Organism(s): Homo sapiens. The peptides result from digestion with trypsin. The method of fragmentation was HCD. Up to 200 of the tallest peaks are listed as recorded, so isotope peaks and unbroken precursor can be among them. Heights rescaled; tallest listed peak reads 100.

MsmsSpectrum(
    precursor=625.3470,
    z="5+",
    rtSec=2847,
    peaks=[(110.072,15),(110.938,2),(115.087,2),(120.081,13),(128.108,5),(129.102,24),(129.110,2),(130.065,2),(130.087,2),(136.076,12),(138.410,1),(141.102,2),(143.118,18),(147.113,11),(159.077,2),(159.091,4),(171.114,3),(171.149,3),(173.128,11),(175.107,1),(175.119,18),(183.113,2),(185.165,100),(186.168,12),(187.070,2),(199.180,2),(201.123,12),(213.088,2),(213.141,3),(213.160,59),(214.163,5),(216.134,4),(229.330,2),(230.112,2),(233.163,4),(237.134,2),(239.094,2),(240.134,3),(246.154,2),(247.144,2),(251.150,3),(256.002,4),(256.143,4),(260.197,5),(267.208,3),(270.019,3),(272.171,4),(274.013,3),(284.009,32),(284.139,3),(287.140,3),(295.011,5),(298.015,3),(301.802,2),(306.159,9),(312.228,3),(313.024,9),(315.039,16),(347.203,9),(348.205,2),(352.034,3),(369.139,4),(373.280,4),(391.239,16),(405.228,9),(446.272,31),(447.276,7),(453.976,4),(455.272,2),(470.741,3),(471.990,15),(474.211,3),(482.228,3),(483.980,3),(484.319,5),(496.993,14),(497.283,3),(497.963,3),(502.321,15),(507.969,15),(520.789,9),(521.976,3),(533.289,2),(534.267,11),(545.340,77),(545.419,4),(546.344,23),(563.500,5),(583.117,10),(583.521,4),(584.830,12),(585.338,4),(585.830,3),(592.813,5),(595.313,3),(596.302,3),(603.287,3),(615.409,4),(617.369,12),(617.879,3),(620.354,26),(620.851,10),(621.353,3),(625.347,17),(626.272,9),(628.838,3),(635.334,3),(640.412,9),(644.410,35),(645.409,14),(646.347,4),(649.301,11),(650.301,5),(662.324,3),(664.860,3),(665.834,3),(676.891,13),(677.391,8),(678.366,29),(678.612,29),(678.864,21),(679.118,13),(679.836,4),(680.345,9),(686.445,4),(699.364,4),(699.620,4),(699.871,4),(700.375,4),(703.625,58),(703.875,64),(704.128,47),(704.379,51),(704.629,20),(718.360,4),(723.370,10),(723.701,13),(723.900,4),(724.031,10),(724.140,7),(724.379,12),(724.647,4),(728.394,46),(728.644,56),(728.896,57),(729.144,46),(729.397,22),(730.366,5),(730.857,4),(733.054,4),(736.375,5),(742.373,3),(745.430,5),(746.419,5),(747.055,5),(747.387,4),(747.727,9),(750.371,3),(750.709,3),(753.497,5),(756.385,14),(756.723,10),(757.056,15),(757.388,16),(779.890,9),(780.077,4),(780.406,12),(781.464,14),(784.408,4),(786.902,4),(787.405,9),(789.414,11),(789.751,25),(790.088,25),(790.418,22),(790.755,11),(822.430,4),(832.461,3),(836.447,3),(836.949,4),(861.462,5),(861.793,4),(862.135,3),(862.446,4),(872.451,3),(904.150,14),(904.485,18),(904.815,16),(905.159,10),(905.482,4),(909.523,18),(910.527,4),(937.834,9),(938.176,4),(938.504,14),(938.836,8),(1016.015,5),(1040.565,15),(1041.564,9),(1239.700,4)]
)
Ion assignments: {"175.119": "y_1+ +R", "246.154": "y_2+ +A", "347.203": "y_3+ +T", "446.272": "y_4+ +V", "545.340": "y_5+ +V", "644.410": "y_6+ +V", "781.464": "y_7+ +H", "391.239": "y_7++", "909.523": "y_9+ +GA", "455.272": "y_9++", "1040.565": "y_10+ +M", "520.789": "y_10++", "584.830": "y_11++ +K", "1239.700": "y_12+ +A", "620.354": "y_12++", "676.891": "y_13++ +L", "745.430": "y_14++ +H", "497.283": "y_14+++", "733.054": "y_20+++", "789.751": "y_22+++ +GI", "832.461": "y_23+++ +K", "861.462": "y_24+++ +S", "904.150": "y_26+++ +GA", "937.834": "y_27+++ +T", "213.160": "b_2+ +VI", "312.228": "b_3+ +V", "185.165": "a_2+", "625.347": "precursor^5", "230.112": "int(TGA)", "474.211": "int(GREM)", "110.072": "H immonium", "136.076": "Y immonium", "186.168": "a_2+ isotope", "214.163": "b_2+ isotope", "348.205": "y_3+ isotope", "447.276": "y_4+ isotope", "546.344": "y_5+ isotope", "620.851": "y_12++ isotope", "621.353": "y_12++ 2nd isotope", "645.409": "y_6+ isotope", "677.391": "y_13++ isotope", "790.088": "y_22+++ isotope", "790.418": "y_22+++ 2nd isotope", "790.755": "y_22+++ 3rd isotope", "861.793": "y_24+++ isotope", "862.135": "y_24+++ 2nd isotope", "904.485": "y_26+++ isotope", "904.815": "y_26+++ 2nd isotope", "910.527": "y_9+ isotope", "938.176": "y_27+++ isotope", "1041.564": "y_10+ isotope"}
Interpretation: VIVTGASKGIGREMAYHLAKMGAHVVVTAR 0.99
PTMs: none | Chemical formula: C137H232N42O37S2 | Theoretical neutral mass: 3121.7005 Da | Mass error: -0.6 ppm | Explained intensity: 36% | Backbone bonds with an ion: 20 of 29 | Protein: 11-beta-hydroxysteroid dehydrogenase 1 (HSD11B1, P28845) | Residues: 37-66 | Protein's organism: Homo sapiens | Precursor neutral mass: 3121.699 Da | Order not fixed by the main ion series: V1-I2, G5-A6, G9-I10, G11-Y16, G22-A23